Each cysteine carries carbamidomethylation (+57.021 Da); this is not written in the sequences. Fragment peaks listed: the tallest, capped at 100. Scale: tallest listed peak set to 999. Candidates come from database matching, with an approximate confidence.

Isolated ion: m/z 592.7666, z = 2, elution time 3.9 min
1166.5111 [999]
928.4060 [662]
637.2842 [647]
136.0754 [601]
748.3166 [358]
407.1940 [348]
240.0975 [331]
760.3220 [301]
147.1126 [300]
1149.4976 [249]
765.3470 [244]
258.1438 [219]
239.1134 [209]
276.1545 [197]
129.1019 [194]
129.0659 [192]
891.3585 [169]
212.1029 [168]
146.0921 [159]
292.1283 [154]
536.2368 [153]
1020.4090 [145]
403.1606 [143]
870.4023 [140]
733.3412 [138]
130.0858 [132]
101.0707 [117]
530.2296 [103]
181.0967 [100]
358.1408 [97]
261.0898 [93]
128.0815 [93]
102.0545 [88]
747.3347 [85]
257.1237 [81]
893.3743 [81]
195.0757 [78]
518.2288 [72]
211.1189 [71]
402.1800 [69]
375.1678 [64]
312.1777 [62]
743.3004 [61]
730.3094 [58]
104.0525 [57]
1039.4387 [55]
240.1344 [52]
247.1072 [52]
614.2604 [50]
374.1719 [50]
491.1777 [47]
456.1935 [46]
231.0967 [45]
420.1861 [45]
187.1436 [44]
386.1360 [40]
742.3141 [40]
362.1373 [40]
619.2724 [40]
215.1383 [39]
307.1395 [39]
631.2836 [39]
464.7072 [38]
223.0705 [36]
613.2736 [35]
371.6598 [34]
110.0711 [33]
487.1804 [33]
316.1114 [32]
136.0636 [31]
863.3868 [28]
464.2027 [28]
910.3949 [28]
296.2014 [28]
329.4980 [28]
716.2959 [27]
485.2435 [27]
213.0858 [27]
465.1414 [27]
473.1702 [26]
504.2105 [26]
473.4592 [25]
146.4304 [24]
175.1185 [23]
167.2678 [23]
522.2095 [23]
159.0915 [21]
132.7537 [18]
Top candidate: QQYQTEMEK
Match probability: 99%
Modifications: none | Monoisotopic mass: 1183.5179 Da | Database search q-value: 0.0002 | Order not shown by the fragments: none
What each peak is:
ion	m/z
a1	101.07
Imm-E	102.05
Imm-M	104.05
y1-H2O	129.10
y1-NH3	130.09
Imm-Y	136.08
y1	147.11
internal TE-H2O	213.09
internal TE	231.10
b2-H2O	239.11
b2-NH3	240.10
b2	257.12
y2-H2O	258.14
internal EM	261.09
y2	276.15
internal QY	292.13
internal TEM	362.14
y6-H2O(2+)	374.17
b3-H2O	402.18
b3-NH3	403.16
y3	407.19
b3	420.19
y7-NH3(2+)	456.19
y7(2+)	464.71
internal TEME	491.18
y4-H2O	518.23
b4-H2O	530.23
y4	536.24
y5-H2O	619.27
b5-H2O	631.28
y5	637.28
y6-H2O	747.33
y6-NH3	748.32
b6-H2O	760.32
y6	765.35
b7-H2O	891.36
y7-H2O	910.39
y7	928.41
b8-H2O	1020.41
y8-NH3	1039.44

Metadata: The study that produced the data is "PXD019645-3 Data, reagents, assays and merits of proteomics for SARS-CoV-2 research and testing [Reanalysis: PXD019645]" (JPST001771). Sample details: material: cells. The enzyme used for digestion was trypsin. Acquisition was done on Orbitrap Fusion Lumos.